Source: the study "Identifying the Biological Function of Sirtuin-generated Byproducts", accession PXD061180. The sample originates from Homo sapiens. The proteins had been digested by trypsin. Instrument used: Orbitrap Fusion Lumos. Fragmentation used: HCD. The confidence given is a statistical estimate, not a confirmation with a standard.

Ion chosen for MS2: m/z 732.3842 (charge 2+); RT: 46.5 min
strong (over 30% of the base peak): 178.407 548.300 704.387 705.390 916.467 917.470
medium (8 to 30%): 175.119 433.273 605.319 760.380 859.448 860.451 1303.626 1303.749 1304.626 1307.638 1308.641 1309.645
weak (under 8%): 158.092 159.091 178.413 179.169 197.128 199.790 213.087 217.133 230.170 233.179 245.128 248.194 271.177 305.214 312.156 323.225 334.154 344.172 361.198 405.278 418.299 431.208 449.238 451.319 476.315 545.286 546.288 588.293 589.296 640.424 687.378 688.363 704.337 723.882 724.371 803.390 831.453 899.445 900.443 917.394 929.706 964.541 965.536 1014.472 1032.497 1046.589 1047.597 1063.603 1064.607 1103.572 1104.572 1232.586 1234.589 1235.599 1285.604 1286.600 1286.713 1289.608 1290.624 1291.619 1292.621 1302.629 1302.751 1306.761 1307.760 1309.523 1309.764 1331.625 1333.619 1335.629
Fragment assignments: 175.12 -> y1, 361.20 -> y2, 605.32 -> y4, 704.39 -> y5, 916.47 -> y7, 433.27 -> b1, 548.30 -> b2, 760.38 -> b4, 859.45 -> b5, 1103.57 -> b7, 158.09 -> y1-NH3, 344.17 -> y2-NH3, 588.29 -> y4-NH3, 899.45 -> y7-NH3, 1014.47 -> y8-NH3, 405.28 -> a1, 831.45 -> a5, 312.16 -> internal PDV, 431.21 -> internal PFW, 159.09 -> W immonium, 305.21 -> tag ion, 860.45 -> b5+i, 900.44 -> y7-NH3+i
Peptide matches:
1. [+304.2071]-QDPDVPFWR [high]
Modified residues: a TMTpro tag on the N-terminus | Chemical formula: C62[13C]7H99N15[15N]2O18 | Explained intensity: 35% | Bonds covered: 6 of 8 | Protein: Enhancer of mRNA-decapping protein 4 (EDC4, Q6P2E9) | Location: 360-368 | Taxon: Homo sapiens | Order taken from the database: P3-D4, P6-F7